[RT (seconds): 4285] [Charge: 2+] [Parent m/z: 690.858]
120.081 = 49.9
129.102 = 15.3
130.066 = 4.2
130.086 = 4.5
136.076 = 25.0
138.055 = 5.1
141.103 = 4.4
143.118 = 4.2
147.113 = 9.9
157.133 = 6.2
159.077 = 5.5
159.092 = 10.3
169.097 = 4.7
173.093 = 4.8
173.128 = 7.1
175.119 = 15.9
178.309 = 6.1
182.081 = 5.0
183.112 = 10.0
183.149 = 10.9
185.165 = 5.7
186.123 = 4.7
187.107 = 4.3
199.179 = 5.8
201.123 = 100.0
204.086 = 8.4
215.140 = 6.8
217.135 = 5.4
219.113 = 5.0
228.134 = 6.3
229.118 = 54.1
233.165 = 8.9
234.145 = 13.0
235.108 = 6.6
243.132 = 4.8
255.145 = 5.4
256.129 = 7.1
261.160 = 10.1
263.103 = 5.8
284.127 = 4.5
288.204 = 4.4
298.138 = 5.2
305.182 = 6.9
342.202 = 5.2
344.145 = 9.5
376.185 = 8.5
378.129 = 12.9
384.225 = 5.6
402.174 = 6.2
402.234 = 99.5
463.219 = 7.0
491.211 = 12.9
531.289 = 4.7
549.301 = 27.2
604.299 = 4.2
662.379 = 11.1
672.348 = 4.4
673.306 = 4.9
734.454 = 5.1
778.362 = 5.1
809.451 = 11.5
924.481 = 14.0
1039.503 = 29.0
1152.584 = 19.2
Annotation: 120.081 is F immonium, 129.102 is y1-H2O, 130.086 is y1-NH3, 141.103 is int(PA-CO), 147.113 is y1, 159.077 is int(AS), 169.097 is int(PA), 201.123 is a2, 229.118 is b2, 233.165 is int(FL-CO), 234.145 is y2, 235.108 is int(DF-CO), 256.129 is int(PAS), 261.160 is int(FL), 263.103 is int(DF), 305.182 is y3, 342.202 is b3, 344.145 is int(LDD), 376.185 is int(DFL), 378.129 is int(DDF), 384.225 is y4-H2O, 402.234 is y4, 491.211 is int(LDDF), 531.289 is y5-H2O, 549.301 is y5, 809.451 is y7, 924.481 is y8, 1039.503 is y9, 1152.584 is y10
Best hit: DLLDDFLFPASK (confidence 0.98)
PTMs: none; Monoisotopic mass: 1379.6973 Da; Explained intensity: 70%; Bond coverage: 9 of 11; Residues the ladder does not order: D1-L2, F6-L7

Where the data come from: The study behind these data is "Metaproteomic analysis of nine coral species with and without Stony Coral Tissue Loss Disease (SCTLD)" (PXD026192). Metaproteomic survey of the coral holobiont in nine reef-building coral species sampled as apparently healthy colonies or colonies with Stony Coral Tissue Loss Disease (SCTLD), to find molecular traits of disease progression shared across species. The runs here cover six species. Sample conditions: organism: Meandrina meandrites; material: coral nubbin (tissue with skeleton). The peptides result from digestion with trypsin. Instrument for these spectra: Orbitrap Fusion Lumos.